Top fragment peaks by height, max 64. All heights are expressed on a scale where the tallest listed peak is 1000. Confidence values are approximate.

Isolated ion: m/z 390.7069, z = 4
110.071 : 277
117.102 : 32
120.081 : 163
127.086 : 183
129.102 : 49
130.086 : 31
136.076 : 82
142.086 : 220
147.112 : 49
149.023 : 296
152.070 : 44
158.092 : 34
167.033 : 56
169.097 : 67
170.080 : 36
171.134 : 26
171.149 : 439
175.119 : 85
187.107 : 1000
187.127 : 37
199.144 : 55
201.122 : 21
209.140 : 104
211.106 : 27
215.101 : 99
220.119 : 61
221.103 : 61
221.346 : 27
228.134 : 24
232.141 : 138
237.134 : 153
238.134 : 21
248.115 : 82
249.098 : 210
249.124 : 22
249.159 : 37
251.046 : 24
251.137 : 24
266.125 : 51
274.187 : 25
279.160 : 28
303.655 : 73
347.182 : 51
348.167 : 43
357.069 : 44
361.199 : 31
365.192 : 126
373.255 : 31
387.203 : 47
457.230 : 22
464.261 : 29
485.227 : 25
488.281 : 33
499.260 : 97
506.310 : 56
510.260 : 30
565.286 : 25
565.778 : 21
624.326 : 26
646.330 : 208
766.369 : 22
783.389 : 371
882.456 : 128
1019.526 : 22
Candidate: DVVVQHVHFD[-18.0106]GLGR
Reliability: 0.85
Also possible: n/a
Formula: C70H106N22O19
Backbone bonds with an ion: 8 of 13
Source protein: Sorting and assembly machinery component 50 homolog (SAMM50, Q9Y512)
Residues: 44-57
Taxon: Homo sapiens
Peak labels: [(187.11, "a2+"), (171.15, "int. VV-CO"), (783.39, "y7+"), (110.07, "Imm-H"), (646.33, "y6+"), (120.08, "Imm-F"), (237.13, "int. HV"), (232.14, "y2+"), (882.46, "y8+"), (365.19, "int. VQH"), (209.14, "int. HV-CO"), (215.10, "b2+"), (499.26, "y5+"), (175.12, "y1+"), (199.14, "int. VV"), (266.13, "int. QH"), (158.09, "y1-NH3+"), (510.26, "y9++"), (464.26, "int. VVQH"), (565.29, "y10-H2O++"), (228.13, "int. VQ"), (1019.53, "y9+"), (766.37, "y7-NH3+"), (565.78, "y10-NH3++")]

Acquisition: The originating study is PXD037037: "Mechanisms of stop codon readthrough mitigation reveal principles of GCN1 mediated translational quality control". Organisms in this study: Caenorhabditis elegans and Homo sapiens. Digestion protease: trypsin. Fragmentation by HCD; spectra measured on Q Exactive HF.